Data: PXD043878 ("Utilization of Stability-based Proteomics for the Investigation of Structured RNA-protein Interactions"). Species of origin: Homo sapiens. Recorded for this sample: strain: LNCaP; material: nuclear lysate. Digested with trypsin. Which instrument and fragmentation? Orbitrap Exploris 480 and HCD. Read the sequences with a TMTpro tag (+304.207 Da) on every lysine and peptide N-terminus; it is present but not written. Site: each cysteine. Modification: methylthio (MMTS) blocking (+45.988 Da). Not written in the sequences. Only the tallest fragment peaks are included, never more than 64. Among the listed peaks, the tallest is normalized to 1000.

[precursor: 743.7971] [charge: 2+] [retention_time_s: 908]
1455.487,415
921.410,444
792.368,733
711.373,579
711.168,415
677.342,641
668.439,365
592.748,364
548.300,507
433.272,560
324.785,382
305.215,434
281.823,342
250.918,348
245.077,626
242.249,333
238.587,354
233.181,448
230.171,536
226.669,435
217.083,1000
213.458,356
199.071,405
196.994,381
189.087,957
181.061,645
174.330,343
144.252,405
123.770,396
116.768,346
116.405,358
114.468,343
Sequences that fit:
  QDEDESESED - 0.99
PTMs: only the fixed ones | Elemental formula: C51[13C]7H88N12[15N]2O31 | Monoisotopic mass: 1485.5915 Da | Mass error: -8.0 ppm | Explained intensity: 26% | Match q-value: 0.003 | Protein's organism: Homo sapiens | Peptide ends: one end was not made by the enzyme
Assigned peaks:
b4	792.368
b3	677.342
y2-H2O	245.077
b1	433.272
b2	548.300
b5	921.410
whole tag	305.215